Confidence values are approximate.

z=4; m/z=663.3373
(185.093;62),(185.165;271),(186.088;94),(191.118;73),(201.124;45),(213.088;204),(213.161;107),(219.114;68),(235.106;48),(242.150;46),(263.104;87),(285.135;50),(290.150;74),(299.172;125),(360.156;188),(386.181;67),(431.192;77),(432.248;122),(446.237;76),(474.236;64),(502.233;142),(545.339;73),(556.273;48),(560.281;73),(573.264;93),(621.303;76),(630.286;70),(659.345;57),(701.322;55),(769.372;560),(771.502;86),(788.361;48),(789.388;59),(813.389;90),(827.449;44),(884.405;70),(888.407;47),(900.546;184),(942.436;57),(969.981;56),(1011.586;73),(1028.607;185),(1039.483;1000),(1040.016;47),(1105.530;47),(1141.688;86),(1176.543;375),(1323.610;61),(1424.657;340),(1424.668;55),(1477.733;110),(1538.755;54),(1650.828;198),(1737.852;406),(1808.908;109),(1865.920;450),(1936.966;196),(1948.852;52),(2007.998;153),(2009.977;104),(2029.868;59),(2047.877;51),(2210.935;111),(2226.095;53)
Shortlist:
  IVPDFAAAGASIITFHPEASEHVDR | very high
Modified residues: none
Calculated mass: 2649.3187 Da
Bond coverage: 18 of 24
Protein: Ribulose-phosphate 3-epimerase (rpe, A0ABD0BL66)
Protein's organism: Enterobacter cloacae
Neutral mass: 2649.320 Da
Order not shown by the fragments: I1-V2, P3-D4, A19-S20, E21-V23, D24-R25
Fragment ions: 1039.483 y9, 769.372 y13(2+), 1865.920 y17, 1737.852 y15, 1176.543 y10, 1424.657 y12, 185.165 a2, 213.088 int. PD, 1650.828 y14, 1936.966 y18, 360.156 int. PDF, 2007.998 y19, 502.233 int. PDFAA, 1808.908 y16, 213.161 b2, 573.264 int. PDFAAA, 813.389 y7, 263.104 int. DF, 431.192 int. PDFA, 290.150 y2, 219.114 y5(3+), 386.181 int. TFH, 185.093 int. PD-28, 1323.610 y11, 942.436 y8, 2226.095 y21, 285.135 int. FH, 1040.016 y20(2+), 201.124 int. SI

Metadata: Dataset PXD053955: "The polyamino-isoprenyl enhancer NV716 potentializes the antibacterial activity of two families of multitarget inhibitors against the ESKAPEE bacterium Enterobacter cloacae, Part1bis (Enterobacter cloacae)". Biological source: Enterobacter cloacae. The sample: strain: ATCC 23355; material: cell lysate; extract: streptavidin enrichment of click-labelled proteins. Protein digestion was performed with trypsin. Instrument | Q Exactive Plus. Fragment m/z values are singly charged equivalents where a charge could be assigned, and as recorded otherwise.